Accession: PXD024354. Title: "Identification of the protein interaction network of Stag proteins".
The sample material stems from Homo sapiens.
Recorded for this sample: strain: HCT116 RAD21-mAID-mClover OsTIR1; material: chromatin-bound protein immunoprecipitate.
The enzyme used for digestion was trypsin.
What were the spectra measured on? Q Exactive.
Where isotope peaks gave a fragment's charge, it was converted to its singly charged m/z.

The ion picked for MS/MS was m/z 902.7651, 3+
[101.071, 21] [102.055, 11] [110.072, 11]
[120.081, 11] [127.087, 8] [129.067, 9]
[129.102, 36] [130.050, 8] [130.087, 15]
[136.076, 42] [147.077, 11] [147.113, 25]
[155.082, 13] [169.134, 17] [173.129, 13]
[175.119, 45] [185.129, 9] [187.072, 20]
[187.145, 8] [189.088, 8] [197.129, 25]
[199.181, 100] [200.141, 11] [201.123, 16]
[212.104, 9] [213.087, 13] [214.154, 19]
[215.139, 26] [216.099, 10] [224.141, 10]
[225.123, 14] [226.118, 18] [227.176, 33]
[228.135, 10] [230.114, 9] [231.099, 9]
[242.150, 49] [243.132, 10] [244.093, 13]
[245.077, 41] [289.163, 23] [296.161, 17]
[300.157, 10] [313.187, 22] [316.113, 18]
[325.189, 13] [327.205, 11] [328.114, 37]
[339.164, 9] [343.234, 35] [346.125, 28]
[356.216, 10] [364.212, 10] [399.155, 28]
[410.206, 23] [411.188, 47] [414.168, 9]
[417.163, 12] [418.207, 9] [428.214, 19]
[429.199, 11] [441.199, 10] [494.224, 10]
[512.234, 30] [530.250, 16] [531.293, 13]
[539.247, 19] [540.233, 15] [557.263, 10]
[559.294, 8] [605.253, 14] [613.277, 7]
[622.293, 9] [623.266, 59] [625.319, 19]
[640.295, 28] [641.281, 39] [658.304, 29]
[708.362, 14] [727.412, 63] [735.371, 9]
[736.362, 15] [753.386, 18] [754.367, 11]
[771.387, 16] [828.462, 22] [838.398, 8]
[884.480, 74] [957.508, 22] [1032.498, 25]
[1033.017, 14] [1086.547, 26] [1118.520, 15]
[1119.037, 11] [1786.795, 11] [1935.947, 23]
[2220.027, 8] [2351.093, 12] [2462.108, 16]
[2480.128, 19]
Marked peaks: no assignments
Top candidate: not identified
Neutral mass: 2705.273 Da